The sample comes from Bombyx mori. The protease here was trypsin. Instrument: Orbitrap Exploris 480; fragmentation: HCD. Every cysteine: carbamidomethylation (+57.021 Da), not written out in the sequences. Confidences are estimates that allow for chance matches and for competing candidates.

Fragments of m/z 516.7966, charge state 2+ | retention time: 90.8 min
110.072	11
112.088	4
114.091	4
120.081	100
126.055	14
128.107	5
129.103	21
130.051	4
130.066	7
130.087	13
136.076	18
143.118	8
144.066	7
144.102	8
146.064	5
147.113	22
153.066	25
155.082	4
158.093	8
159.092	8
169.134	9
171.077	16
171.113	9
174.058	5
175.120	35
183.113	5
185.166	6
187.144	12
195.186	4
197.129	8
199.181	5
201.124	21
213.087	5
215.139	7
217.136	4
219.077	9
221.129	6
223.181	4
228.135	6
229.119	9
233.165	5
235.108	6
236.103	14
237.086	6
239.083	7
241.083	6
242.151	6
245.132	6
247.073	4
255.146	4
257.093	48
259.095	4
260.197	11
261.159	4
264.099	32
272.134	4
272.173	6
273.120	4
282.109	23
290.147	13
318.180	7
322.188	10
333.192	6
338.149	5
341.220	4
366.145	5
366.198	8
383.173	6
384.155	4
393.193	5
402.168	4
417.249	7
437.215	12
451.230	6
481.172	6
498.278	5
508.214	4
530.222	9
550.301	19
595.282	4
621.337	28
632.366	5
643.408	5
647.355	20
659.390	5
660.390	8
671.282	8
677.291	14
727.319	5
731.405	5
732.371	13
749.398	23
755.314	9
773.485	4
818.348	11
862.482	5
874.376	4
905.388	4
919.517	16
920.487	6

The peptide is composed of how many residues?
The peptide has 9 residues.

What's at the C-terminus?
It is arginine (R).

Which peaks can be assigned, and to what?
ion	m/z
y(1) +R	175.120
y(2) +N[Deamidated]	290.147
y(3) +F	437.215
y(4) +I	550.301
y(5) +A	621.337
y(6) +Q	749.398
y(7) +I	862.482
b(2) +LG	171.113
y(1)-NH3	158.093
y(2)-H2O	272.134
y(2)-NH3	273.120
y(6)-NH3	732.371
a(2)	143.118
Imm-R-NH3	112.088
Imm-F	120.081

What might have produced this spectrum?
LGIQAIFN[Deamidated]R
Reliability: confident, 99%

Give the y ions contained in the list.
y1, y2, y3, y4, y5, y6 and y7.

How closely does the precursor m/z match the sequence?
The m/z calculates to 516.7955, so the error is +2.2 ppm.

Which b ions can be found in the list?
b2.